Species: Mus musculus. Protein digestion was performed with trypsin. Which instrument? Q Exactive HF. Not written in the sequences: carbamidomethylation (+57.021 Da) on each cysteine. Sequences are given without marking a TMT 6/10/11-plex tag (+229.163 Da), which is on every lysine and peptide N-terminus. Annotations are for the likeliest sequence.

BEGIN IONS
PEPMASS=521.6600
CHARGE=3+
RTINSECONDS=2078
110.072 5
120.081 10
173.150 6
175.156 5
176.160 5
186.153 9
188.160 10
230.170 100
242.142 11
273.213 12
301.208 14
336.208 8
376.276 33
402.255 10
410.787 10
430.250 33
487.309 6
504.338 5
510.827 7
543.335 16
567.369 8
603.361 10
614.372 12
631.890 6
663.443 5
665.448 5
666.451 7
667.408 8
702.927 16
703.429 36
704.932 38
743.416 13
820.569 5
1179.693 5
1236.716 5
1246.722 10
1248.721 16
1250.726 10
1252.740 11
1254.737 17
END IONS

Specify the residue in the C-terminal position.
Lysine, i.e. K.

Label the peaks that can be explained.
230.170 (cleaved tag), 273.213 (a1), 301.208 (b1), 376.276 (y1), 402.255 (a2), 430.250 (b2), 487.309 (y2-H2O), 510.827 (y5^2), 543.335 (b3), 567.369 (y6^2), 614.372 (b4), 631.890 (y7^2)

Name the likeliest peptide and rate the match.
AEIASKEK (strong, 90%)

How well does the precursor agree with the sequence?
The calculated value is m/z 521.6622, and the resulting error is -4.2 ppm.

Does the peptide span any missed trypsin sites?
The missed-cleavage count is 1, with no cut after K6.

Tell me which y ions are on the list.
y1, y5, y6 and y7.